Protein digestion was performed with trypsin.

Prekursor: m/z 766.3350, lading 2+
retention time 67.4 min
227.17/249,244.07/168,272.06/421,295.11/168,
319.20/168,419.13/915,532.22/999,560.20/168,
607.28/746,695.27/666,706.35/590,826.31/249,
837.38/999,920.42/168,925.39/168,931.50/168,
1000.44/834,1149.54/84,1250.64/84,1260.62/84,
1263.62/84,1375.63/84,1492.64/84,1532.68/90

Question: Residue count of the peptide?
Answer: Residue count: 12.

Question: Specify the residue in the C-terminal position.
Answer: Residue: lysine (K).

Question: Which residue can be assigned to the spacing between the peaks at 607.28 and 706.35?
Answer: The residue mass of valine (V) is 99.07, which matches the gap of 99.07.

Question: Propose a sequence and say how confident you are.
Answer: [Gln->pyro-Glu]-QC[Carbamidomethyl]FLYMVC[Carbamidomethyl]QTAK (confidence 0.99)

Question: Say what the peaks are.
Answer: {"319.20": "y3", "607.28": "y5", "706.35": "y6", "837.38": "y7", "1000.44": "y8", "419.13": "b3", "532.22": "b4", "695.27": "b5", "826.31": "b6", "925.39": "b7", "244.07": "a2", "295.11": "int(YM)"}

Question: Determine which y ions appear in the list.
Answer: y3, y5, y6, y7 and y8.

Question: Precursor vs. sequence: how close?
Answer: The expected m/z is 766.3407, making the error -7.5 ppm.

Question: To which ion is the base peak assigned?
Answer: It is y7 at m/z 837.38: the last 7 residues (MVCQTAK), charge 1+.

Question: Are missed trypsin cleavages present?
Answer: It has none.